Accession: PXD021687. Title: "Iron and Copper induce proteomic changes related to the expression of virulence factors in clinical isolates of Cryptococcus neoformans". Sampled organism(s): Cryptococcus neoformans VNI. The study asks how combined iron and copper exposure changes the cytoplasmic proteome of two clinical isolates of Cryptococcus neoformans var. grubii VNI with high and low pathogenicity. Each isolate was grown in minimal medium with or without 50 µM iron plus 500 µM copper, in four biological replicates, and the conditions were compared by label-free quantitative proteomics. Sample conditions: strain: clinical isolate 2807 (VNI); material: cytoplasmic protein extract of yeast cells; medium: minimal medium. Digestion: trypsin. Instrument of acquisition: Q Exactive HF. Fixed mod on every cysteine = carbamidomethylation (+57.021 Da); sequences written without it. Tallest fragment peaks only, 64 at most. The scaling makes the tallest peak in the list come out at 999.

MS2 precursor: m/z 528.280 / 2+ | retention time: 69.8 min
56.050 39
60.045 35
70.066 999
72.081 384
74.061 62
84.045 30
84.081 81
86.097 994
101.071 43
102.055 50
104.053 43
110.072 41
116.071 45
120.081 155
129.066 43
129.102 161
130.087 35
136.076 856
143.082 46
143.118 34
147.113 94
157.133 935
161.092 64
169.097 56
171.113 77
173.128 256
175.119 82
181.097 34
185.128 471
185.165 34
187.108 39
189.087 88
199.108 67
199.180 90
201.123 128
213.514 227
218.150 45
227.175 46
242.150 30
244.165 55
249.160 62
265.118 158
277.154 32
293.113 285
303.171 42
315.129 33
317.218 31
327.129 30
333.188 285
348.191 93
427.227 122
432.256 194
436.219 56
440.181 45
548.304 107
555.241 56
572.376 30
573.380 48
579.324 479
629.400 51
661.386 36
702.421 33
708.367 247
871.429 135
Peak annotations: y1 at 175.12 | y3 at 333.19 | y4 at 432.26 | y5 at 579.32 | y6 at 708.37 | y7 at 871.43 | y7 2+ at 436.22 | b2 at 185.13 | b3 at 348.19 | a2 at 157.13 | int(LY-CO) at 249.16 | int(YE-CO) at 265.12 | int(LY) at 277.15 | int(YE) at 293.11 | int(YEF) at 440.18 | imm. V at 72.08 | imm. T at 74.06 | imm. E-H2O at 84.05 | imm. L/I at 86.10 | imm. E at 102.06 | imm. F at 120.08 | imm. Y at 136.08
Possible peptides:
1. ALYEFVGTR (0.99)
Modifications: none | Molecular formula: C49H74N12O14 | Share of listed intensity explained: 62% | Source protein: Actin cytoskeleton-regulatory complex protein PAN1 (CNAG_07718, J9VV31) | Location: 1098-1106 | Organism: Cryptococcus neoformans | Observed mass: 1054.545 Da | Residues the ladder does not order: A1-L2, G7-T8